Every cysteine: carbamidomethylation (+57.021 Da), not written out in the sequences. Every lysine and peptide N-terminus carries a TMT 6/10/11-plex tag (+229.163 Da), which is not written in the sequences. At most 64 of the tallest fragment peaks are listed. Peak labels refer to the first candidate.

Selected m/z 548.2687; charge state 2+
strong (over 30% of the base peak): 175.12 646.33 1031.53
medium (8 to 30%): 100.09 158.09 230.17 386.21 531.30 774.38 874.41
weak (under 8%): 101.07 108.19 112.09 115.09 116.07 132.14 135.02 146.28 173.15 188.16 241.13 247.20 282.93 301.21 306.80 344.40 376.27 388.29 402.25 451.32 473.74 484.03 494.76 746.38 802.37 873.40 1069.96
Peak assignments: y1 +R 175.12, b1 +A 301.21, b2 +T 402.25, b3 +E 531.30, b4 +D 646.33, b5 +Q 774.38, y1-NH3 158.09, y3-CH4SO 386.21, immonium Q 101.07, immonium R-NH3 112.09, tag ion 230.17
Putative peptide: ATEDQM(+15.99)R
How sure: 98%
Formula: C40[13C]4H75N12[15N]O17S
Intensity explained: 47%
Backbone bonds with an ion: 6 of 6
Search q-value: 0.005
Species: Homo sapiens
Order not shown by the fragments: none

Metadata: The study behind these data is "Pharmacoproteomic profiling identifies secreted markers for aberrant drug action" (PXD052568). Sample species: Homo sapiens. Conditions of this sample: strain: HepaRG. Protease for the digest: trypsin.